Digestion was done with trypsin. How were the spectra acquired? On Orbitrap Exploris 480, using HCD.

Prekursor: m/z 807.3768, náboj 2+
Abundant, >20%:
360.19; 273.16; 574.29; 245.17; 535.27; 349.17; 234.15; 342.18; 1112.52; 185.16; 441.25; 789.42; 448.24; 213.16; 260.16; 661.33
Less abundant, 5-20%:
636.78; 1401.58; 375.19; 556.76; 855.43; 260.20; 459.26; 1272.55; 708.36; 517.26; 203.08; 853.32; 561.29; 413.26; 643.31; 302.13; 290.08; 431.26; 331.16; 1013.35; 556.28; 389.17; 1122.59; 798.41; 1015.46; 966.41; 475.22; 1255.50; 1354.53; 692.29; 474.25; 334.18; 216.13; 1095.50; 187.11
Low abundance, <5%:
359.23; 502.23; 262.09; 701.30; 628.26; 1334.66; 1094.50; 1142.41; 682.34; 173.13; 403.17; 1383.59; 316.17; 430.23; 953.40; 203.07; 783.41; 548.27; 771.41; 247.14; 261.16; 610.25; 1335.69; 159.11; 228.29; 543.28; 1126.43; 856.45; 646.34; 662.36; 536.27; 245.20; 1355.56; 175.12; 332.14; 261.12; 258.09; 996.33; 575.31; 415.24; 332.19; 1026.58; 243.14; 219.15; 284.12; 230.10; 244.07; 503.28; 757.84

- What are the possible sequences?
  VIEC(cam)PC(cam)GHSANEIK
Est. probability: 0.99
Next best: nothing close

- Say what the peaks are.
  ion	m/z
y2	260.20
y4	503.28
y7	798.41
y8	855.43
y9	1015.46
y10	1112.52
y10 2+	556.76
y11	1272.55
y11 2+	636.78
y12	1401.58
y12 2+	701.30
y13 2+	757.84
b2	213.16
b4	502.23
b8	953.40
b12	1354.53
y10-H2O	1094.50
y10-NH3	1095.50
y11-NH3	1255.50
y11-NH3 2+	628.26
y12-H2O	1383.59
y12-H2O 2+	692.29
a2	185.16
internal IEC(cam)	403.17

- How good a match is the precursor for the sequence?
  Using the theoretical m/z of 807.3742, one obtains an error of +3.3 ppm.

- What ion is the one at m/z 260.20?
  The signal at m/z 260.20 corresponds to y2, namely the last 2 residues (IK), charge 1+.

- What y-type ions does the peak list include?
  y2, y4, y7, y8, y9, y10, y11, y12 and y13.

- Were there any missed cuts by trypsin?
  The peptide contains none.